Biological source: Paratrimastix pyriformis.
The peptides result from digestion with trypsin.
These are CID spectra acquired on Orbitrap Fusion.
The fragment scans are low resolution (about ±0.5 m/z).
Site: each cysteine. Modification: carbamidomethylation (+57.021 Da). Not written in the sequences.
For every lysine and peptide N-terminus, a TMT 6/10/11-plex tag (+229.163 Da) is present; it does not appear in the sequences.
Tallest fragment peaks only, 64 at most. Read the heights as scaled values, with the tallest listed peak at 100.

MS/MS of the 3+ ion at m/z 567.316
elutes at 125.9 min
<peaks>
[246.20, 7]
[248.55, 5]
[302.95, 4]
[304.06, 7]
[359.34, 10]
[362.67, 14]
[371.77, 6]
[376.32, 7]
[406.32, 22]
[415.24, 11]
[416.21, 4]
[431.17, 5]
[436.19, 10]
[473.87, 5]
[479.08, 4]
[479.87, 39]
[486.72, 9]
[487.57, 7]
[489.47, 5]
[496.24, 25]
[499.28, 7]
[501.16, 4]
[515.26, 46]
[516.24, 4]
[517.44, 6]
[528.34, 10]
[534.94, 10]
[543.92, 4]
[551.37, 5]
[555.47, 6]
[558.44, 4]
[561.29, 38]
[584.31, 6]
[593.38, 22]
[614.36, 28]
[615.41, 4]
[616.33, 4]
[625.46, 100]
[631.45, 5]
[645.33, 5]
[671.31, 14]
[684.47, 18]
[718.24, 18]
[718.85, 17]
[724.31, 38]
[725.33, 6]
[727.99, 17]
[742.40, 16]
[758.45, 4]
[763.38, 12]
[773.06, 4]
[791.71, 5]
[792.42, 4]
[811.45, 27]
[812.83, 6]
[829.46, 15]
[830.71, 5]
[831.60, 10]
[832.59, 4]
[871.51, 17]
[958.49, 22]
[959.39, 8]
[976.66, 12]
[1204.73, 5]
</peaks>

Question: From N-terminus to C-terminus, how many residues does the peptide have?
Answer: The peptide has 13 residues.

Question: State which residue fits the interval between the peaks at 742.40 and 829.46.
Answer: With a residue mass of 87.03, serine (S) matches the gap of 87.06.

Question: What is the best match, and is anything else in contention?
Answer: IGDVQSFVEHLAR
Estimated probability: 99%

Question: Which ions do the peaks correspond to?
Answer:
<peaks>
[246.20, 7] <y(2)+>
[248.55, 5] <?>
[302.95, 4] <?>
[304.06, 7] <?>
[359.34, 10] <y(3)+>
[362.67, 14] <y(6)++>
[371.77, 6] <?>
[376.32, 7] <?>
[406.32, 22] <b(6)-H2O++>
[415.24, 11] <b(6)++>
[416.21, 4] <?>
[431.17, 5] <?>
[436.19, 10] <y(7)++>
[473.87, 5] <?>
[479.08, 4] <?>
[479.87, 39] <y(8)++>
[486.72, 9] <?>
[487.57, 7] <?>
[489.47, 5] <?>
[496.24, 25] <y(4)+>
[499.28, 7] <?>
[501.16, 4] <?>
[515.26, 46] <b(3)+>
[516.24, 4] <b(3)+ M+1>
[517.44, 6] <?>
[528.34, 10] <?>
[534.94, 10] <y(9)-H2O++>
[543.92, 4] <y(9)++>
[551.37, 5] <?>
[555.47, 6] <?>
[558.44, 4] <?>
[561.29, 38] <precursor-H2O+++>
[584.31, 6] <y(10)-H2O++>
[593.38, 22] <y(10)++>
[614.36, 28] <b(4)+>
[615.41, 4] <b(4)+ M+1>
[616.33, 4] <?>
[625.46, 100] <y(5)+>
[631.45, 5] <?>
[645.33, 5] <?>
[671.31, 14] <b(10)++>
[684.47, 18] <?>
[718.24, 18] <?>
[718.85, 17] <b(11)-H2O++>
[724.31, 38] <y(6)+>
[725.33, 6] <?>
[727.99, 17] <b(11)++>
[742.40, 16] <b(5)+>
[758.45, 4] <?>
[763.38, 12] <b(12)++>
[773.06, 4] <?>
[791.71, 5] <?>
[792.42, 4] <?>
[811.45, 27] <b(6)-H2O+>
[812.83, 6] <?>
[829.46, 15] <b(6)+>
[830.71, 5] <?>
[831.60, 10] <?>
[832.59, 4] <?>
[871.51, 17] <y(7)+>
[958.49, 22] <y(8)+>
[959.39, 8] <y(8)+ M+1>
[976.66, 12] <b(7)+>
[1204.73, 5] <b(9)+>
</peaks>

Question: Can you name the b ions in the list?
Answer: b3, b4, b5, b6, b7, b9, b10, b11 and b12.

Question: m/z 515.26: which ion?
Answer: The m/z 515.26 peak is b(3)+, meaning the first 3 residues (IGD), charge 1+.

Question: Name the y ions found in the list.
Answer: y2, y3, y4, y5, y6, y7, y8, y9 and y10.